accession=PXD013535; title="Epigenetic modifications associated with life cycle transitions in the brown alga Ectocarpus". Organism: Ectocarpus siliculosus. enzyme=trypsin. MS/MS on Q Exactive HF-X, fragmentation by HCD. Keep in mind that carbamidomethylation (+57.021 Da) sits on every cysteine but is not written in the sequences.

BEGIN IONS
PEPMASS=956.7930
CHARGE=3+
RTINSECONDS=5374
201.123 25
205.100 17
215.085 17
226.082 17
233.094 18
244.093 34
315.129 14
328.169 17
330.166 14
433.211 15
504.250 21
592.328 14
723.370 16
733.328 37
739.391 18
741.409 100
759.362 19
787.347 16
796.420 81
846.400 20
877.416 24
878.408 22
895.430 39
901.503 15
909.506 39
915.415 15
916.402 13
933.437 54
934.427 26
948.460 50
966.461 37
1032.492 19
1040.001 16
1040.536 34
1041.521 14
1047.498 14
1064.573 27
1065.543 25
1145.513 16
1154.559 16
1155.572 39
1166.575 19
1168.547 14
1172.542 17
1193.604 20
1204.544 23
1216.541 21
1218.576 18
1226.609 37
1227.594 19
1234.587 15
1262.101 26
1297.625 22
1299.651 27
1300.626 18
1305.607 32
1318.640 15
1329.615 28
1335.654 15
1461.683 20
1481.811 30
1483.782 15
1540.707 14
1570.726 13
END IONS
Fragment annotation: y5 = 504.250, y7 = 733.328, y8 = 846.400, y9 = 933.437, y10 = 1032.492, y12 = 1204.544, y13 = 1305.607, y15 = 1461.683, y20++ = 1040.001, y24++ = 1262.101, y25++ = 1318.640, b2 = 233.094, b4 = 433.211, b23++ = 1218.576, y9-H2O = 915.415, y9-NH3 = 916.402, b2-H2O = 215.085, b3-H2O = 328.169, a2 = 205.100, int. DAG = 244.093, int. ISE = 330.166
ID: MTISEEVDQVFKGVTGDVSINDAGNSR
Certainty: firm
Monoisotopic mass: 2867.3607 Da; Matched intensity: 29%; Cleavages seen: 13 of 26; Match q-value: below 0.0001